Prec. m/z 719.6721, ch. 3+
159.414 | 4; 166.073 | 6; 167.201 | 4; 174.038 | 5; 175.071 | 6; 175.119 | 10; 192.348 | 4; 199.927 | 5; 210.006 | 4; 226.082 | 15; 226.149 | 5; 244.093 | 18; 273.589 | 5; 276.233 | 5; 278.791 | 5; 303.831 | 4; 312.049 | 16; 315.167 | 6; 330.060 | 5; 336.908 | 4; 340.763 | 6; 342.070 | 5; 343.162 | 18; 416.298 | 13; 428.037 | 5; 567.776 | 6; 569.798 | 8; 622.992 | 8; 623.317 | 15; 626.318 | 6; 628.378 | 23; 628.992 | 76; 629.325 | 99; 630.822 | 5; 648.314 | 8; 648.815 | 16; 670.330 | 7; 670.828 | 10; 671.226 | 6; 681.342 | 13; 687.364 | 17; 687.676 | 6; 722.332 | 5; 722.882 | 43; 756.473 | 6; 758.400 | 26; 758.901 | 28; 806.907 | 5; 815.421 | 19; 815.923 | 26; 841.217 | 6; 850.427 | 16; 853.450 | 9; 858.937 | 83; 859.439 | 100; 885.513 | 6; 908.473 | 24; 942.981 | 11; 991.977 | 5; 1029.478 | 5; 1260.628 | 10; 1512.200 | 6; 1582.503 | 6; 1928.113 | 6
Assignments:
  175.071 b2
  175.119 y1
  244.093 b3-H3PO4
  342.070 b3
  343.162 b4-H3PO4
  416.298 y3
  628.378 y5
  630.822 y10²⁺
  687.364 y11²⁺
  722.882 y12²⁺
  756.473 y6
  758.400 y13²⁺
  758.901 y13²⁺ M+1
  806.907 y14-NH3²⁺
  815.421 y14²⁺
  815.923 y14²⁺ M+1
  850.427 y15-NH3²⁺
  858.937 y15²⁺
  859.439 y15²⁺ M+1
  885.513 y7
  908.473 y16²⁺
  1260.628 y10
Interpretation: SSS(ph)VSNAALC(cam)NTEKPDLKR
Reliability: probable
Formula: C84H146N27O35PS; Error: +0.5 ppm; Bond coverage: 13 of 18

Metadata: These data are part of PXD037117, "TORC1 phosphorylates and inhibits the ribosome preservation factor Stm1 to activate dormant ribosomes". Species listed for the study: Saccharomyces cerevisiae and Homo sapiens. Sample conditions: extract: phosphopeptides (Fe(III)-IMAC enrichment). Instrument = Orbitrap Fusion Lumos.